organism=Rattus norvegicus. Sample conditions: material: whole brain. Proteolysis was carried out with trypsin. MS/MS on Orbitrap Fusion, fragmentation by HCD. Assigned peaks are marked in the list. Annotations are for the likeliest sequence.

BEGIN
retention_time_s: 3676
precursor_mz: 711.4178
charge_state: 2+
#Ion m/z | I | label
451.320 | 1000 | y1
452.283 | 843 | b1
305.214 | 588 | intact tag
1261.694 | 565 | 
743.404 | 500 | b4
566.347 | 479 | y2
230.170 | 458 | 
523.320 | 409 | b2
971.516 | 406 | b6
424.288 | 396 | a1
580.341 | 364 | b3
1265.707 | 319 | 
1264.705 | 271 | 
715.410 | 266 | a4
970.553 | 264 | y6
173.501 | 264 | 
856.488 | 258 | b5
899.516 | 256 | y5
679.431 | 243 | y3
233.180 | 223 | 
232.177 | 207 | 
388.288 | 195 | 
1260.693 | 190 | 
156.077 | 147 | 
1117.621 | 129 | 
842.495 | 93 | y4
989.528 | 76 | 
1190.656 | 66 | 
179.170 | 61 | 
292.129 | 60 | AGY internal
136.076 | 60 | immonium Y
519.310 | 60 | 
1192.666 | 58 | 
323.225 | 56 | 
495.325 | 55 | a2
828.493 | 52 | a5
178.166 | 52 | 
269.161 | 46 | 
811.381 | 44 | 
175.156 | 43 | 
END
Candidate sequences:
1. (tmtpro)-FAGYIDK(tmtpro) [0.99]
Molecular formula: C55[13C]14H106N10[15N]4O17
Calculated mass: 1420.8211 Da
Error: -0.1 ppm
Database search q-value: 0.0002
Taxon: Rattus norvegicus
Measured neutral mass: 1420.821 Da
Order taken from the database: none